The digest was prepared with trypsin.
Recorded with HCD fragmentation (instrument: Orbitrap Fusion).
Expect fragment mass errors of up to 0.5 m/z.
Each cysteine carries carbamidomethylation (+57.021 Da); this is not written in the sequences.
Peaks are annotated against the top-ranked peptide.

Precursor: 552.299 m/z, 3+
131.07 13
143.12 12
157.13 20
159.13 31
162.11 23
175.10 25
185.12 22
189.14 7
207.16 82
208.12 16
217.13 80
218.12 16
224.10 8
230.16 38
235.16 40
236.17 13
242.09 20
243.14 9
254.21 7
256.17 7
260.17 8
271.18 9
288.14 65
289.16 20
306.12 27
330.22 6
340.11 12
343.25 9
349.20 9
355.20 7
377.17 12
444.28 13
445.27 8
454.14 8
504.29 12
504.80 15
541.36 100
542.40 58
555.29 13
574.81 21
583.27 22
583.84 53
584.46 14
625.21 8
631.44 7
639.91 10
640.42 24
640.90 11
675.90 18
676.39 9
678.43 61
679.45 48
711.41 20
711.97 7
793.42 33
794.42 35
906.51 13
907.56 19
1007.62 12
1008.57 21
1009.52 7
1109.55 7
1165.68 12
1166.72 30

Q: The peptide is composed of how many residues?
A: Peptide length = 16 residues.

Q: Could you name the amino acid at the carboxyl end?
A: Arginine, i.e. R.

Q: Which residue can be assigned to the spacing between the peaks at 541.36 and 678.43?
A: Spacing 137.07 -> histidine (H), residue mass 137.06.

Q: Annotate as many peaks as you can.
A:
| m/z | ion |
|---|---|
| 175.10 | y1 |
| 288.14 | y2 |
| 444.28 | y4 |
| 541.36 | y5 |
| 678.43 | y6 |
| 793.42 | y7 |
| 906.51 | y8 |
| 454.14 | y8²⁺ |
| 1007.62 | y9 |
| 504.29 | y9²⁺ |
| 555.29 | y10²⁺ |
| 1165.68 | y11 |
| 583.27 | y11²⁺ |
| 639.91 | y12²⁺ |
| 235.16 | b2 |
| 306.12 | b3 |
| 377.17 | b4 |
| 189.14 | b4²⁺ |
| 157.13 | y1-H2O |
| 217.13 | b2-H2O |
| 207.16 | a2 |
| 349.20 | a4 |
| 271.18 | y2-NH3 or y5²⁺ |

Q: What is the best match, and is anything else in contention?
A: FSAALGTTLDHPGVLR
Chance of being right: 99%
Other possibilities: -